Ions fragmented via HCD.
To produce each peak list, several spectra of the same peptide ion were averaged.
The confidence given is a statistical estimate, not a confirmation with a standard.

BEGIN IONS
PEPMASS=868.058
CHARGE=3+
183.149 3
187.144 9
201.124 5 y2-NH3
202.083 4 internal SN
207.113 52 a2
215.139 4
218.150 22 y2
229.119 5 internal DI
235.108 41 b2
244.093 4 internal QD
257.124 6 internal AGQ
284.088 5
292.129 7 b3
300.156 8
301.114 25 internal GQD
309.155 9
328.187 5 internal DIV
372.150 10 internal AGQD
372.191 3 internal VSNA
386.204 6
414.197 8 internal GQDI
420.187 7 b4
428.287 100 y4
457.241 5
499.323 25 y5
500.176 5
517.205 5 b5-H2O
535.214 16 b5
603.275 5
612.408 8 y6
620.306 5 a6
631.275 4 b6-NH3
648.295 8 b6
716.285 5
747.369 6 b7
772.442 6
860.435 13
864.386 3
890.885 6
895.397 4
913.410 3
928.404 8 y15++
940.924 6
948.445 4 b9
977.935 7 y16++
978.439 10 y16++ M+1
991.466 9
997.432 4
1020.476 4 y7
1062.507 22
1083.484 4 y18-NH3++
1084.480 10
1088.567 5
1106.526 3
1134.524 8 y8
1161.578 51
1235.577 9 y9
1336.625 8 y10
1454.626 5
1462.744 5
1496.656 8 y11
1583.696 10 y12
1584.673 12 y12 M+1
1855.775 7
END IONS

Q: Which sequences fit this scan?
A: YAGQDIVSNASC[+57.0215]TTNC[+305.0682]LAPLAK - 99%

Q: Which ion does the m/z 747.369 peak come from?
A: The peak at m/z 747.369 is the ion b7, which here means the first 7 residues (YAGQDIV), charge 1+.